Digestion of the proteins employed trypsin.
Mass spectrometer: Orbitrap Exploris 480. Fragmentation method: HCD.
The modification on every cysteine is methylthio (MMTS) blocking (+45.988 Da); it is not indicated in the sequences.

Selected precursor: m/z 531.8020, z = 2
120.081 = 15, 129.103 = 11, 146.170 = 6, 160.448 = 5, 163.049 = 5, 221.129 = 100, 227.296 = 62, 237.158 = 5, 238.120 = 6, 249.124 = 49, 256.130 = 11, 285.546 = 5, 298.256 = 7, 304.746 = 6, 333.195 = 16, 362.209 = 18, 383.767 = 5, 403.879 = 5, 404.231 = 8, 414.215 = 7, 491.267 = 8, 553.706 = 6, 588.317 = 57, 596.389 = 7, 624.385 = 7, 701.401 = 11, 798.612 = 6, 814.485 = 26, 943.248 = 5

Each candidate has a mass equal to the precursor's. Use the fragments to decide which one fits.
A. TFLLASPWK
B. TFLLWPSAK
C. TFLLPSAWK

C (TFLLPSAWK). A count of matched b and y ions gives 6 for A, 5 for B and 8 for C.

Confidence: near certain
Peak annotations: 333.195 y2 | 404.231 y3 | 491.267 y4 | 588.317 y5 | 701.401 y6 | 814.485 y7 | 249.124 b2 | 362.209 b3 | 129.103 y1-H2O | 221.129 a2 | 238.120 int(PSA-H2O) | 256.130 int(PSA) | 120.081 imm. F